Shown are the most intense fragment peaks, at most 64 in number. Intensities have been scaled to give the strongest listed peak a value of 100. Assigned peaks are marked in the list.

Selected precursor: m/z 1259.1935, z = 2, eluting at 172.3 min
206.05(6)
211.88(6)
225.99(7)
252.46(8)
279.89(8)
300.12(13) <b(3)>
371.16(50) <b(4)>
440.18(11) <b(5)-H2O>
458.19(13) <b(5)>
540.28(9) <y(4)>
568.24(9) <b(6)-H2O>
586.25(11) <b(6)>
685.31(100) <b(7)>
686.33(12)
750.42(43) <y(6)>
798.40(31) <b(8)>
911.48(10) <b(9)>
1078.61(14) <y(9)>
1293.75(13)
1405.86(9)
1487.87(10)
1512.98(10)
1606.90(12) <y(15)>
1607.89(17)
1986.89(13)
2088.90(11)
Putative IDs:
1. (+42.01)-ADAASQVLLGSGLTILSQPLMYVK | good
Formula: C113H189N27O35S
Error: +6.5 ppm
Matched intensity: 72%
Backbone bonds with an ion: 10 of 23
From protein: Mitochondrial carrier homolog 2 (Mtch2, Q791V5)
Observed mass: 2516.372 Da
Residues whose order the peaks leave open: A1-A3, G10-I15, L16-Q18, P19-L20, M21-K24

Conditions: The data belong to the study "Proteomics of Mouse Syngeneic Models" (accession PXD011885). Species: Mus musculus. Cleaved with trypsin. Tandem mass spectra were obtained on Q Exactive by means of HCD fragmentation.